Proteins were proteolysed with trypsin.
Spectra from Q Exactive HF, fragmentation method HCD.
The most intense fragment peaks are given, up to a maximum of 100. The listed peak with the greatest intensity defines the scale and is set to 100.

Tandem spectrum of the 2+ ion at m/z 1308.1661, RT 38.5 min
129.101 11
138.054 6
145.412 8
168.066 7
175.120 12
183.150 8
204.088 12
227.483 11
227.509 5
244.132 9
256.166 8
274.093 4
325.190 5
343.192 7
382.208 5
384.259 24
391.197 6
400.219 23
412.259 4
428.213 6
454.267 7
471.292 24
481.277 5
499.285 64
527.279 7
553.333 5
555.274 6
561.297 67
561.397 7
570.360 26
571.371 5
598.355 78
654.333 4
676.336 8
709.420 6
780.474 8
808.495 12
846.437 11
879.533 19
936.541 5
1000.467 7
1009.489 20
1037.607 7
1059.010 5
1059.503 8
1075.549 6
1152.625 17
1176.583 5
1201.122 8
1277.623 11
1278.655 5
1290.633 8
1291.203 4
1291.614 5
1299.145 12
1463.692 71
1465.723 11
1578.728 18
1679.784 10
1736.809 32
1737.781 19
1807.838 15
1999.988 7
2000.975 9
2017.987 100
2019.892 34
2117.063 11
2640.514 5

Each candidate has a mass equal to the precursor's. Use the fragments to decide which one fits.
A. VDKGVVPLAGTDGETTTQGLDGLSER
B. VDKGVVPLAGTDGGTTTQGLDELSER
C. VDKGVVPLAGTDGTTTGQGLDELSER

A = VDKGVVPLAGTDGETTTQGLDGLSER.

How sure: very high
Fragment annotation: 175.120 = y1 | 244.132 = int(DK) | 256.166 = int(GVV) | 325.190 = b3-H2O | 343.192 = b3 | 382.208 = b4-H2O | 384.259 = int(KGVV) | 391.197 = y3 | 400.219 = b4 | 471.292 = a5 | 481.277 = b5-H2O | 499.285 = b5 | 561.297 = y5 | 570.360 = a6 | 598.355 = b6 | 676.336 = y6 | 808.495 = b8 | 846.437 = y8 | 879.533 = b9 | 936.541 = b10 | 1000.467 = y20-H2O²⁺ | 1009.489 = y20²⁺ | 1037.607 = b11 | 1059.010 = y21²⁺ | 1059.503 = y21²⁺ 13C | 1075.549 = y10 | 1152.625 = b12 | 1176.583 = y11 | 1201.122 = y24²⁺ | 1277.623 = y12 | 1299.145 = p-H2O²⁺ | 1463.692 = y14 | 1578.728 = y15 | 1679.784 = y16 | 1736.809 = y17 | 1807.838 = y18 | 1999.988 = y20-H2O | 2000.975 = y20-NH3 | 2017.987 = y20 | 2117.063 = y21